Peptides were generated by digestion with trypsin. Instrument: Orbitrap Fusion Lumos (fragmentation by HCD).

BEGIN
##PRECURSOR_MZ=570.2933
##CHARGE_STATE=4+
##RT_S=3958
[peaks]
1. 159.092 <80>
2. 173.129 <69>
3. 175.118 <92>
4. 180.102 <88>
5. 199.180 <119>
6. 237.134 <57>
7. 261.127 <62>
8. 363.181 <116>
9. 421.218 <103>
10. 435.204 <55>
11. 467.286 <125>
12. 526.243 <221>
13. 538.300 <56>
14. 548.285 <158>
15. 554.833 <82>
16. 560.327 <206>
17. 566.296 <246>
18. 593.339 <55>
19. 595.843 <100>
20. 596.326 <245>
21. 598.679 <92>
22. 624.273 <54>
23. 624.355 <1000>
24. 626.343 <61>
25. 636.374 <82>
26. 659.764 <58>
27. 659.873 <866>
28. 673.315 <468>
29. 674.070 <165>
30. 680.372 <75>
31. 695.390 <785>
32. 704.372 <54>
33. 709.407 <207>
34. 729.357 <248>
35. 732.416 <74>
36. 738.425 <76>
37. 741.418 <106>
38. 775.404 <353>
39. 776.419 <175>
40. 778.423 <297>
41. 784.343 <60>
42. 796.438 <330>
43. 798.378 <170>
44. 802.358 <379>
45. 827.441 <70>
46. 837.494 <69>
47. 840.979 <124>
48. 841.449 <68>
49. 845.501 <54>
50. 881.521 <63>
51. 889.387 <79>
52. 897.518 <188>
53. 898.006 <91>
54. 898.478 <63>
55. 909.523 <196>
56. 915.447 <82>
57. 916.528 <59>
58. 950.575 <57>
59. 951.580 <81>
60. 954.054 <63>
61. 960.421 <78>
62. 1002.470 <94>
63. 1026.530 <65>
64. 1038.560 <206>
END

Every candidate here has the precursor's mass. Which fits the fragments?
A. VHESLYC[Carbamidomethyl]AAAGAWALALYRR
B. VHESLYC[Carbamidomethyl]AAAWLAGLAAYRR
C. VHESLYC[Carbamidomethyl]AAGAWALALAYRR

C, VHESLYC[Carbamidomethyl]AAGAWALALAYRR. Matched ions (b and y): 11 for A, 10 for B and 14 for C.

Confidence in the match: 0.99
Peak assignments:
  175.12 y1
  467.29 y8++
  560.33 y9++
  595.84 y10++
  624.36 y11++
  659.87 y12++
  695.39 y13++
  775.40 y14++
  237.13 b2
  566.30 b5
  729.36 b6
  889.39 b7
  960.42 b8
  673.32 b12++
  732.42 y6-NH3
  845.50 y7-NH3
  916.53 y8-NH3
  435.20 b4-H2O
  548.29 b5-H2O
  538.30 a5
  159.09 immonium W
Likely interfering peptide: RIYYLSLEFYMGR, charge 3, m/z 570.96; its peaks: y3 363.18, y4 526.24, b5 709.41, b6 796.44, y6 802.36, b7 909.52, y8 1002.47, b8 1038.56